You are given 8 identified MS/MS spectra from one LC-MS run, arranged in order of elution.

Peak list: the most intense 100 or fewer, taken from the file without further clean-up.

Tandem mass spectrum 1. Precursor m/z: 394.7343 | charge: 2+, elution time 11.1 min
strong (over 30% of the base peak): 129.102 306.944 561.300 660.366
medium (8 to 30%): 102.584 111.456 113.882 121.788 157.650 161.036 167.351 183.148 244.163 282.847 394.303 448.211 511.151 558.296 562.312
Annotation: y4 (448.211); y5 (561.300); y6 (660.366)
Candidate peptides:
- KVLSEGR	99%

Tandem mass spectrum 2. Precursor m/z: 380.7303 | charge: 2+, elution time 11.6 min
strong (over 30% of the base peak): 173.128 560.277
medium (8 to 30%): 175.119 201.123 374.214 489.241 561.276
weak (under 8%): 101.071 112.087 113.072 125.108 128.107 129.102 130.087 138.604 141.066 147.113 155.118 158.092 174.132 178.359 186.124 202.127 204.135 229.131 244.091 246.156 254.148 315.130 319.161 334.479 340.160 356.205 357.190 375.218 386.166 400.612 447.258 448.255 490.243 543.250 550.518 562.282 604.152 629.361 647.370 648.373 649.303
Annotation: y1-H2O (129.102); y1-NH3 (130.087); y1 (147.113); a2 (173.128); a2 isotope (174.132); y2-H2O (186.124); b2 (201.123); b2 isotope (202.127); y2 (204.135); y3 (319.161); y4 (447.258); y6-H2O (629.361); y6 (647.370); y6 isotope (648.373)
Candidate peptides:
- LSLKDGK	99%

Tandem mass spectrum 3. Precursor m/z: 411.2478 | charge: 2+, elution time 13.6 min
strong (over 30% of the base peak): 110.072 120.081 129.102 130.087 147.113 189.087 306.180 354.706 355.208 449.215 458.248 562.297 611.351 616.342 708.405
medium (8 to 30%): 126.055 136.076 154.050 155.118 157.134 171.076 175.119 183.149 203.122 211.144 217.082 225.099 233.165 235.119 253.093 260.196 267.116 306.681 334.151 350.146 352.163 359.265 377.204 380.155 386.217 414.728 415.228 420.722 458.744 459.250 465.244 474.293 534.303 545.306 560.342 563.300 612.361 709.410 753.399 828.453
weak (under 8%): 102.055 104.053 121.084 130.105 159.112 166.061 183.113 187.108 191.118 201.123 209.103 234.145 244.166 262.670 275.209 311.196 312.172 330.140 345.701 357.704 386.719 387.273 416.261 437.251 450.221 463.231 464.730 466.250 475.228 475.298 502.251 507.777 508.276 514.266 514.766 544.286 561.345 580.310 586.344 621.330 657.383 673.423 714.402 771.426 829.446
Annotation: immonium H (110.072); y1-H2O (129.102); y1-NH3 (130.087); y1-H2O isotope (130.105); y1 (147.113); a2 (183.149); b2 (211.144); y2 (260.196); y5++ (306.180); y5++ isotope (306.681); y6-H2O++ (345.701); int PHD (350.146); int HDV (352.163); y6++ (354.706); y6++ isotope (355.208); y3 (359.265); int PHDV (449.215); int PHDV isotope (450.221); b4 (463.231); int HDVI (465.244); int HDVI isotope (466.250); y4 (474.293); y4 isotope (475.298); a5 (534.303); b5-H2O (544.286); b5 (562.297); b5 isotope (563.300); y5 (611.351); y6 (708.405); y6 isotope (709.410)
Candidate peptides:
- LPHDVIK	99%
Looks chimeric with: SEVSGGGAKPWR/3 at m/z 410.88, with y1 (175.119); b2 (217.082); y3 (458.248); y4 (586.344); y5 (657.383); y6 (714.402); y7 (771.426); y8 (828.453)

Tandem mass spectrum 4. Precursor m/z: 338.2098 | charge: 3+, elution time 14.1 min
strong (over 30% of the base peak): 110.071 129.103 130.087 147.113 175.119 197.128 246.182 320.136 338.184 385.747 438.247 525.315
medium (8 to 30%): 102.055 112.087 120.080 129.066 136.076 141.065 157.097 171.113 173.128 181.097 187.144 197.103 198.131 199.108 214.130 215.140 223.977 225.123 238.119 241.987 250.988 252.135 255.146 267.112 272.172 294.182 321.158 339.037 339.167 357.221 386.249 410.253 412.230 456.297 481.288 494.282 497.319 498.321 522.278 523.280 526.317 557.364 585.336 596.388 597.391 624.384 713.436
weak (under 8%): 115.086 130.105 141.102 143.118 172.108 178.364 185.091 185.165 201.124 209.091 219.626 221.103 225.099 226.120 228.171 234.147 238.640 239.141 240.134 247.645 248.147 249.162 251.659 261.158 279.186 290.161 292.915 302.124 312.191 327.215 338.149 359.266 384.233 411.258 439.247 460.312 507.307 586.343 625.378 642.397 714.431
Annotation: immonium E (102.055); immonium R-NH3 (112.087); a2 (173.128); y1 (175.119); b2 (201.124); y2-NH3 (255.146); y2 (272.172); y6++ (357.221); y4 (456.297); y5 (585.336); y5 isotope (586.343); y6 (713.436)
Candidate peptides:
- VTVKEAIPR	90%

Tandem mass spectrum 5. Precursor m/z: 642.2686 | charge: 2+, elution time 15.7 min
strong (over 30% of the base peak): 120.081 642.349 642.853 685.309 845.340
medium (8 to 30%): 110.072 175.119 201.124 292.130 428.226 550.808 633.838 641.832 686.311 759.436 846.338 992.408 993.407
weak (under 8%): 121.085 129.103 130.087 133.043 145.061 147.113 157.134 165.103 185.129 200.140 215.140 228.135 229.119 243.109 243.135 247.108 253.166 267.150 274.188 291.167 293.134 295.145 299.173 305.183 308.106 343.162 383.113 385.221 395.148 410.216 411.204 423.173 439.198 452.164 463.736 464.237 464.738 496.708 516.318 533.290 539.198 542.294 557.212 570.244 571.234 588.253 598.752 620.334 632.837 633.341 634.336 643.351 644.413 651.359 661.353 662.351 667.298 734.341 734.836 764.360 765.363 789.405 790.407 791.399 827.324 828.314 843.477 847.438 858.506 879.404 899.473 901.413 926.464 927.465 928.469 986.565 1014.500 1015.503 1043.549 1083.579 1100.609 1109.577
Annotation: immonium H (110.072); immonium F (120.081); immonium F isotope (121.085); y1-H2O (129.103); y1-NH3 (130.087); immonium C(cam) (133.043); b2 (145.061); y1 (147.113); int FF-CO (267.150); y3 (291.167); b3 (292.130); b3 isotope (293.134); int FF (295.145); int FC[+57.0215] (308.106); y6++ (343.162); int PC[+57.0215]H (395.148); y4-H2O (410.216); a4 (411.204); y7++ (423.173); y4 (428.226); b4 (439.198); y8++ (496.708); y9++ (570.244); y5-NH3 (571.234); y5 (588.253); y10++ (598.752); y6-H2O (667.298); y6 (685.309); y6 isotope (686.311); y7-H2O (827.324); y7-NH3 (828.314); y7 (845.340); y7 isotope (846.338); y8 (992.408); y8 isotope (993.407)
Candidate peptides:
- SGFFC[+57.0215]PC[+57.0215]HGSK	99%

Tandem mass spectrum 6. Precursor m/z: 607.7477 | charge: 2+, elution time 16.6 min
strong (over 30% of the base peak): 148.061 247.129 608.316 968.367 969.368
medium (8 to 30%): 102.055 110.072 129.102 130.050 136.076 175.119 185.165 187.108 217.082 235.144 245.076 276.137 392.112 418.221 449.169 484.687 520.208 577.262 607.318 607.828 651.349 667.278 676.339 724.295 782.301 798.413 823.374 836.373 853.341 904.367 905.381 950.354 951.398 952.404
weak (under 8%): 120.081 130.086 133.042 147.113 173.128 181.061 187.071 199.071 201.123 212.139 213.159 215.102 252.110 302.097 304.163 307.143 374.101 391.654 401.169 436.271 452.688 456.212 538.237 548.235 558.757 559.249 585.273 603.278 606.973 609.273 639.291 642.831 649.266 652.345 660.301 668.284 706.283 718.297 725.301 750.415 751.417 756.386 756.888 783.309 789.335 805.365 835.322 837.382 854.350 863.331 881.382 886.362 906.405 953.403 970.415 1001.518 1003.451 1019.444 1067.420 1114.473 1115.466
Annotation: immonium E (102.055); immonium F (120.081); y1-H2O (130.050); y1 (148.061); int DA (187.071); int DV-CO (187.108); int DV (215.102); a2 (217.082); b2 (245.076); y2 (247.129); int M[+15.9949]K (276.137); int DAD (302.097); b3-H2O (374.101); b6++ (391.654); b3 (392.112); int DADV (401.169); int FDAD (449.169); b4-CH4SO (456.212); b8++ (484.687); b4 (520.208); int M[+15.9949]KFD (538.237); b5-CH4SO (603.278); b5-H2O (649.266); b5 (667.278); b5 isotope (668.284); b6 (782.301); b6 isotope (783.309); y7-H2O (805.365); y7 (823.374); b7-H2O (835.322); b7 (853.341); b7 isotope (854.350); b8-CH4SO (904.367); b8-H2O (950.354); b8 (968.367); b8 isotope (969.368); y8 (970.415)
Candidate peptides:
- DEM[+15.9949]KFDADVE	99%

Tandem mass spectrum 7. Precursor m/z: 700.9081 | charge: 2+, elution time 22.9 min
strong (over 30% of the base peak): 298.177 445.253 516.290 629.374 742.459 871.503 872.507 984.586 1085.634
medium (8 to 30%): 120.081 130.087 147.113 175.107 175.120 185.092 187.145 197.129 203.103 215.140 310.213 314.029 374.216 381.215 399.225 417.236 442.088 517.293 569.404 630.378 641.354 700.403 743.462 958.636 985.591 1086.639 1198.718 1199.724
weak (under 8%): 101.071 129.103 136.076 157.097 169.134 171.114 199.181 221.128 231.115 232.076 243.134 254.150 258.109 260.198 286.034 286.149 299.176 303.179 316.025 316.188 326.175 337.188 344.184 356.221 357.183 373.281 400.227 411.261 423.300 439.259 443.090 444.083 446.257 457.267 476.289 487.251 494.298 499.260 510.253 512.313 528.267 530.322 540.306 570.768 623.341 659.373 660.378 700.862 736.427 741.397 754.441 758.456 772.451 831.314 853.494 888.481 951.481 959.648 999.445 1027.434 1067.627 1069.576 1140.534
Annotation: immonium Q (101.071); a2 (175.107); y1 (175.120); b2-H2O (185.092); int TL-CO (187.145); int TL-H2O (197.129); b2 (203.103); int TL (215.140); int LE (243.134); y2-NH3 (286.149); b3-H2O (298.177); y2 (303.179); b3 (316.188); int TLE-H2O (326.175); int TLE (344.184); int LEL (356.221); y3 (374.216); b4-H2O (399.225); b4-H2O isotope (400.227); b4 (417.236); y4 (445.253); y4 isotope (446.257); int LTLE (457.267); y5-NH3 (499.260); b5-H2O (512.313); y5 (516.290); y5 isotope (517.293); b5 (530.322); y6 (629.374); y6 isotope (630.378); b6-H2O (641.354); y7 (742.459); y7 isotope (743.462); b7-H2O (754.441); b7 (772.451); y8-H2O (853.494); y8 (871.503); y8 isotope (872.507); y9 (984.586); y9 isotope (985.591); y10-H2O (1067.627); y10 (1085.634); y10 isotope (1086.639); y11 (1198.718); y11 isotope (1199.724)
Candidate peptides:
- TTLTLELIAAAQR	99%

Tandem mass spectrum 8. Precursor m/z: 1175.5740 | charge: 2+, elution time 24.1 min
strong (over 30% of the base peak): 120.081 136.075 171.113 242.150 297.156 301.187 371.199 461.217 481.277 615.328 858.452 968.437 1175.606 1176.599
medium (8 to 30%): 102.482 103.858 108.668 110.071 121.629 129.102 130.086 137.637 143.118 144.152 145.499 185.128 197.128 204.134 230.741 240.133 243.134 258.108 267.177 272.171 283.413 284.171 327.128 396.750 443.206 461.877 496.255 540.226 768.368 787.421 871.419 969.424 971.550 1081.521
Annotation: immonium F (120.081); y1-H2O (129.102); y1-NH3 (130.086); a2 (143.118); b2 (171.113); y2 (204.134); b3 (242.150); y3 (301.187); y4-H2O (443.206); y4 (461.217); y8 (968.437); y9 (1081.521)
Candidate peptides:
- LGALELDEEDLALC[+57.0215]TFVC[+57.0215]PGK	90%

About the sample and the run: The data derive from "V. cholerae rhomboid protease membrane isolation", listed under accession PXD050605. Species sampled: Vibrio cholerae O1 biovar El Tor str. N16961. The sample: strain: N16961; material: membrane fraction; fraction: gel band 10. The digest was prepared with trypsin. The instrument used was Orbitrap Fusion Lumos.